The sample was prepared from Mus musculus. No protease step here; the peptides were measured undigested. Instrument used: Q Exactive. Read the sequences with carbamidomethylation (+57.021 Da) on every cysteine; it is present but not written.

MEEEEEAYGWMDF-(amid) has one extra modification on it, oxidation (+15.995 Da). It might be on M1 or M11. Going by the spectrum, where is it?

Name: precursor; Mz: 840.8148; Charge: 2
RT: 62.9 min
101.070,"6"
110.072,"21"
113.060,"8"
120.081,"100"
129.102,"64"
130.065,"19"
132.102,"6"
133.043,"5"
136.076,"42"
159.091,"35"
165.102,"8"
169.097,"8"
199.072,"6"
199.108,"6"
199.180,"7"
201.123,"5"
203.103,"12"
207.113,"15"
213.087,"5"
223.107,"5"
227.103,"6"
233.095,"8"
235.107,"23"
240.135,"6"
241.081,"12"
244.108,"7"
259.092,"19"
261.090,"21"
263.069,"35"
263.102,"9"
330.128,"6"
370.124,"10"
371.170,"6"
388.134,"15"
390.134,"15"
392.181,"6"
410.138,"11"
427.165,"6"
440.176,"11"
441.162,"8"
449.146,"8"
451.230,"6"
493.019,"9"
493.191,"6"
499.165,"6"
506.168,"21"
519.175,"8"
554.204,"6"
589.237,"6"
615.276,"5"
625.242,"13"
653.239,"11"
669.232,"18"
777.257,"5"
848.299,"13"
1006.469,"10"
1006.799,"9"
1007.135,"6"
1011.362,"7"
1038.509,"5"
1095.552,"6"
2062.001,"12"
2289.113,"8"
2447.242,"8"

MEEEEEAYGWM(ox)DF-(amid), with M11 as the site. b2 at 261.090, b3 at 390.134 and b7 at 848.299 can be matched with the modification on M11, but not with it on M1.

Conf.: 0.99
Peak identities: 120.081 = Imm-F | 136.076 = Imm-Y | 159.091 = Imm-W | 506.168 = GWM(ox)D internal | 261.090 = b2 | 388.134 = EEE internal | 390.134 = b3 | 848.299 = b7 | 370.124 = EEE-H2O internal | 519.175 = b4 | 449.146 = WM(ox)D internal | 165.102 = y1 | 233.095 = a2 | 1011.362 = b8 | 330.128 = EEA internal | 427.165 = y3 | 554.204 = YGWM(ox) internal | 493.191 = EEAY internal | 777.257 = b6